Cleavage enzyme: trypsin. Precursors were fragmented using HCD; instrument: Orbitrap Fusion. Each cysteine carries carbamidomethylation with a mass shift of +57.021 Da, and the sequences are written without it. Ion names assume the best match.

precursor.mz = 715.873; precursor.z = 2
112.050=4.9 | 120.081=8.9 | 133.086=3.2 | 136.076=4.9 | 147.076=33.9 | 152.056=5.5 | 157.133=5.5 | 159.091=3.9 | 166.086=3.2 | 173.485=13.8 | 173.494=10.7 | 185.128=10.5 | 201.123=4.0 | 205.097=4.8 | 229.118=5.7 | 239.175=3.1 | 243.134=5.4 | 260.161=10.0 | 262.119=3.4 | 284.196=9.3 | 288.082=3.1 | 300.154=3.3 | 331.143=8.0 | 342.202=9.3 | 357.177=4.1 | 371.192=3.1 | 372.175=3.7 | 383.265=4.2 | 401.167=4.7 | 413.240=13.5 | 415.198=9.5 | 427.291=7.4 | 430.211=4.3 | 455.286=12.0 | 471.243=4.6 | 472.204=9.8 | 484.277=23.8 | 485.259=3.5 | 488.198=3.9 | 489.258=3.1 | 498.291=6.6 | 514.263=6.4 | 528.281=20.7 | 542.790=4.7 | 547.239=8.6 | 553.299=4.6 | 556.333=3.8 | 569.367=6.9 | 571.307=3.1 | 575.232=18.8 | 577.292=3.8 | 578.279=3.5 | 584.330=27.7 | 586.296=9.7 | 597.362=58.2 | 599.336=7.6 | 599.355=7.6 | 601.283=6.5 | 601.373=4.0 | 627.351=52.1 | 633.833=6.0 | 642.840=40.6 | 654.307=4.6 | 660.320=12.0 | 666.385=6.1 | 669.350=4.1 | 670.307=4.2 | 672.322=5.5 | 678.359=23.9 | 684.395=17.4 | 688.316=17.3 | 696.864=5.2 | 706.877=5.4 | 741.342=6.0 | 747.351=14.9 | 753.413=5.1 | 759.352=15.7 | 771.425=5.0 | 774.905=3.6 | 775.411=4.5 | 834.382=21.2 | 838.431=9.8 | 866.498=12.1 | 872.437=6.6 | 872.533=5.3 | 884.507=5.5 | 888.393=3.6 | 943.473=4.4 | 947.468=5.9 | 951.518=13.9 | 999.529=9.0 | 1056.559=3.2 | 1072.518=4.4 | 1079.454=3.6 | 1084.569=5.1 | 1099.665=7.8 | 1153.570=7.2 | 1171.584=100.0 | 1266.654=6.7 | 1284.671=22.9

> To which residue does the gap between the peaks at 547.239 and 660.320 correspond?
The gap equals 113.081 and corresponds to leucine or isoleucine (L/I), which has a residue mass of 113.084.

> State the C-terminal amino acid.
Glycine (G).

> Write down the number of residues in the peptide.
It contains 15 residues.

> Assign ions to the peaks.
ion	m/z
y2	147.076
y3	260.161
y6	547.239
y7	660.320
y8	747.351
y9	834.382
y10	947.468
b2	185.128
b3	284.196
b4	413.240
b5	484.277
b6	597.362
b7	684.395
b8	771.425
b9	884.507
b10	999.529
b11	1056.559
b12	1171.584
b13	1284.671
y4-H2O	357.177
b7-H2O	666.385
b8-H2O	753.413
b9-H2O	866.498
b12-H2O	1153.570
b13-H2O	1266.654
a2	157.133
a6	569.367
internal LS	201.123
internal VE	229.118
internal DGD	288.082
internal AVE	300.154
internal AVEA	371.192
internal LDGD	401.167

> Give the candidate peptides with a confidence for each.
1. LAVEALSSLDGDLAG 0.99

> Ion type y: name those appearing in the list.
y2, y3, y6, y7, y8, y9 and y10.

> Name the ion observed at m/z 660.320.
That peak, m/z 660.320, is y7: the last 7 residues (LDGDLAG), charge 1+.

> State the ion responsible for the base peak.
The ion b12 gives the peak at m/z 1171.584; it corresponds to the first 12 residues (LAVEALSSLDGD), charge 1+.

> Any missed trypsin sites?
No site was missed.